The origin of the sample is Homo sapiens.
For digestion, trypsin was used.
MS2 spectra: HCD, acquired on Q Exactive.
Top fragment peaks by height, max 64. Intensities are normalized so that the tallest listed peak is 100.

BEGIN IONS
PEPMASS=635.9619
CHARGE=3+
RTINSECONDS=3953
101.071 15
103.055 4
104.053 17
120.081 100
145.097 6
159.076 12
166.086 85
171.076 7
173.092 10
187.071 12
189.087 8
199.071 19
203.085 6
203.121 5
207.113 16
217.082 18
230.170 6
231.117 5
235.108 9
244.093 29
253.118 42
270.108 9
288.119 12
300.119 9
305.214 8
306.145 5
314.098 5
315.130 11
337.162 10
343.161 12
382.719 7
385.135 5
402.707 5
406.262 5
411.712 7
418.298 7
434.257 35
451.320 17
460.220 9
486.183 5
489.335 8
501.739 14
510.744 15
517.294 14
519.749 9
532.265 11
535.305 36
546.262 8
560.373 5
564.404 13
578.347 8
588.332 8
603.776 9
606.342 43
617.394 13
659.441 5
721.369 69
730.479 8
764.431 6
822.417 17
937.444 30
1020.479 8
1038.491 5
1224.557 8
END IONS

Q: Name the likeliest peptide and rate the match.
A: (+304.21)-ETADTDTADQVMASF
Match probability: 0.99
Other candidates: none

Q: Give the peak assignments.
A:
| m/z | ion |
|---|---|
| 166.086 | y1 +F |
| 253.118 | y2 +S |
| 434.257 | b1 +(+304.21)-E |
| 535.305 | b2 +T |
| 606.342 | b3 +A |
| 721.369 | b4 +D |
| 822.417 | b5 +T |
| 937.444 | b6 +D |
| 1038.491 | b7 +T |
| 1224.557 | b9 +AD |
| 235.108 | y2-H2O |
| 306.145 | y3-H2O |
| 517.294 | b2-H2O |
| 588.332 | b3-H2O |
| 1020.479 | b7-H2O |
| 406.262 | a1 |
| 578.347 | a3 |
| 145.097 | int TA-CO |
| 159.076 | int AS |
| 173.092 | int TA |
| 187.071 | int AD |
| 189.087 | int DT-CO |
| 199.071 | int DT-H2O |
| 203.085 | int MA |
| 203.121 | int VM-CO |
| 217.082 | int DT |
| 231.117 | int VM |
| 244.093 | int DQ |
| 270.108 | int TAD-H2O |
| 288.119 | int TAD |
| 315.130 | int ADQ |
| 343.161 | int DQV |
| 101.071 | Q immonium |
| 104.053 | M immonium |
| 120.081 | F immonium |
| 305.214 | cleaved tag |

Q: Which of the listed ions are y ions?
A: y1 and y2.

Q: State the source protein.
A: Alpha-actinin-1 (ACTN1, P12814), residues 819 to 833.